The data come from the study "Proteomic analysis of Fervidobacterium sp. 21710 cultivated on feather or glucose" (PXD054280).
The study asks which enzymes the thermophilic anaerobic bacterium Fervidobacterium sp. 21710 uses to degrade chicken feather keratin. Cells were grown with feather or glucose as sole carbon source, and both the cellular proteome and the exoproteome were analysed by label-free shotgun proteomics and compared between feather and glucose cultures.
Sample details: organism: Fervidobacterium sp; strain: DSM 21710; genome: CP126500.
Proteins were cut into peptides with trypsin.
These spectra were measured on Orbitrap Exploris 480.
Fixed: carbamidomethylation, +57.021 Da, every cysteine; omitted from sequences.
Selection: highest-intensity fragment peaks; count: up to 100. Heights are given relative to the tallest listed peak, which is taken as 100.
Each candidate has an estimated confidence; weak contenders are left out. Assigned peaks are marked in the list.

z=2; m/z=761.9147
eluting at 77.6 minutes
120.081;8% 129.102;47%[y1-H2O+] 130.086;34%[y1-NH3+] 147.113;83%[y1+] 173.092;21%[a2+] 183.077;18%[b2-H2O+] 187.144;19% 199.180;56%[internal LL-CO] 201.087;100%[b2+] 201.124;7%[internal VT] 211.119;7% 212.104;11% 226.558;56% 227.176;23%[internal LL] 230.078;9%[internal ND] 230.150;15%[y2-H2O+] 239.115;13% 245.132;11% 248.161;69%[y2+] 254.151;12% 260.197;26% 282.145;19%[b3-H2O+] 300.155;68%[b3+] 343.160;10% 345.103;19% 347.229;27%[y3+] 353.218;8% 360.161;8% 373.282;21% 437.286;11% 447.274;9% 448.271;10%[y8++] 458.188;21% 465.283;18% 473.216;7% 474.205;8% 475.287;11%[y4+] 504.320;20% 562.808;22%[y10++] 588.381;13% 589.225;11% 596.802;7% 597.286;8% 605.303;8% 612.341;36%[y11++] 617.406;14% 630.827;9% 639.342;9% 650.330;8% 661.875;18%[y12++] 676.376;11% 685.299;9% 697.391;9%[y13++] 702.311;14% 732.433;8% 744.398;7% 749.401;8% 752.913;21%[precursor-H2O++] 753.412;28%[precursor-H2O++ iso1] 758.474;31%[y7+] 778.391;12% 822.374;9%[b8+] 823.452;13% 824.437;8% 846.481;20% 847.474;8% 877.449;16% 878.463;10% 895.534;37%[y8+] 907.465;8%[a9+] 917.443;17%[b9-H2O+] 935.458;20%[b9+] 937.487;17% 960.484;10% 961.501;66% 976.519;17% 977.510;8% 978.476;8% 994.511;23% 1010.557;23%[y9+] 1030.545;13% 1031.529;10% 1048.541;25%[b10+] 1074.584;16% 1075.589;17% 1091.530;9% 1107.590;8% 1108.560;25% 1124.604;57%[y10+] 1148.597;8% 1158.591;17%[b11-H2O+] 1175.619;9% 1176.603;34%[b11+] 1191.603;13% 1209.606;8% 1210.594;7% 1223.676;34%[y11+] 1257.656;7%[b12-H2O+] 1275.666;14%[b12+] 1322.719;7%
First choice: EAVVNDHGLLQVTK, 0.99
Molecular formula: C66H111N19O22
Calculated monoisotopic mass: 1521.8151 Da
Precursor error: -0.2 ppm
Backbone bonds with an ion: 13 of 13
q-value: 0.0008
Measured neutral mass: 1521.815 Da
Termini: one end was not made by the enzyme
Residues whose order the peaks leave open: none